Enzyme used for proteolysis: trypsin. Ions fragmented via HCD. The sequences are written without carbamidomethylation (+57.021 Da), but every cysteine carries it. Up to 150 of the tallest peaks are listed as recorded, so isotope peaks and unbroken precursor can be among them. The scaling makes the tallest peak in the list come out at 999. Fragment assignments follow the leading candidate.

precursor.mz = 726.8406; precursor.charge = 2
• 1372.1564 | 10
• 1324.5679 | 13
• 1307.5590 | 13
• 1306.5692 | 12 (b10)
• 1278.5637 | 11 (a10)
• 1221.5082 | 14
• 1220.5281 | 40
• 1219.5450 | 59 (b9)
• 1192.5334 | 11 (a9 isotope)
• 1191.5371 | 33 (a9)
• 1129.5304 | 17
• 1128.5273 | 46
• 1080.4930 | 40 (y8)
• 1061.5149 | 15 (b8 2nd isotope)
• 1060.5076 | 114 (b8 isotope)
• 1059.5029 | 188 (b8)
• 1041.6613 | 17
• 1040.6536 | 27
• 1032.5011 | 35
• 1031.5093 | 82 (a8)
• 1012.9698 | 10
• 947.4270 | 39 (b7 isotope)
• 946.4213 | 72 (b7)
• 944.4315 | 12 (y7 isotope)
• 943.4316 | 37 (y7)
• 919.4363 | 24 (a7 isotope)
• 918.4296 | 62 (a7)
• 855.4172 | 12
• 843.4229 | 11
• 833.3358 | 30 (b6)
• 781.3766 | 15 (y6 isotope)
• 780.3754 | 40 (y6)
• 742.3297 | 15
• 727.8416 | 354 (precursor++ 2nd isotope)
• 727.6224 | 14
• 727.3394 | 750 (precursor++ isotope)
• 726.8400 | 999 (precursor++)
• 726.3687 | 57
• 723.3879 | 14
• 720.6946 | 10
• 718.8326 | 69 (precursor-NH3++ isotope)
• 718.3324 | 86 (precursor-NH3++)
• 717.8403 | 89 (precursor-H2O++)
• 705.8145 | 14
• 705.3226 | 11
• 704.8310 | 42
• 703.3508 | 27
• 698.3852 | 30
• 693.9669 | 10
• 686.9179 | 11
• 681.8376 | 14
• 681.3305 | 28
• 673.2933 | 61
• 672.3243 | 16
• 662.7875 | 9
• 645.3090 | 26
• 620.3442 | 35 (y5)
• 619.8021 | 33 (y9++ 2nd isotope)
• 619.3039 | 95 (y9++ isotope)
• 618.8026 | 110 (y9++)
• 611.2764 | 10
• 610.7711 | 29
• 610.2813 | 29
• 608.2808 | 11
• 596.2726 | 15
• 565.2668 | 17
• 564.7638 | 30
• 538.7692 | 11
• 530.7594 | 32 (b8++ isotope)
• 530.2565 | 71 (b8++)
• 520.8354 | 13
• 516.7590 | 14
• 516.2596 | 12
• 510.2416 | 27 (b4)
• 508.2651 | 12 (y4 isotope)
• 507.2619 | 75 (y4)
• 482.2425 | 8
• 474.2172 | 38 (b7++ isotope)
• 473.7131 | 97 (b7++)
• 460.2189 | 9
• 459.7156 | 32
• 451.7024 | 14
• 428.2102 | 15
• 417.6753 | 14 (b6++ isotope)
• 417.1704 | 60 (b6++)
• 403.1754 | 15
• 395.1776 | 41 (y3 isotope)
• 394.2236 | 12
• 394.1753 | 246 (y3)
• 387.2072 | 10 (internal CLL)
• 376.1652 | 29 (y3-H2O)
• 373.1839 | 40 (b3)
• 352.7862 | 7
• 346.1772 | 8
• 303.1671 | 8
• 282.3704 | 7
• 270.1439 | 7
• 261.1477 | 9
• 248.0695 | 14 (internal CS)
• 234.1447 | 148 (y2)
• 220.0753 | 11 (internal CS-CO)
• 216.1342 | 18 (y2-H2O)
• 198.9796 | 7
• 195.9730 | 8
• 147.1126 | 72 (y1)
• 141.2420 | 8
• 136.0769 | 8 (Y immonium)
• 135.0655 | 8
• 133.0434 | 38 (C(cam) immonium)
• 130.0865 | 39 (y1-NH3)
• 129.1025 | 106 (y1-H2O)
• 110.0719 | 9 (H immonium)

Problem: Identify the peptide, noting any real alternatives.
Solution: TDRHYCLLCSK
Confidence in the match: confident

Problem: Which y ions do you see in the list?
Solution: y1, y2, y3, y4, y5, y6, y7, y8 and y9.

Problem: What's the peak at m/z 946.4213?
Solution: m/z 946.4213 is due to b7, that is, the first 7 residues (TDRHYCL), charge 1+.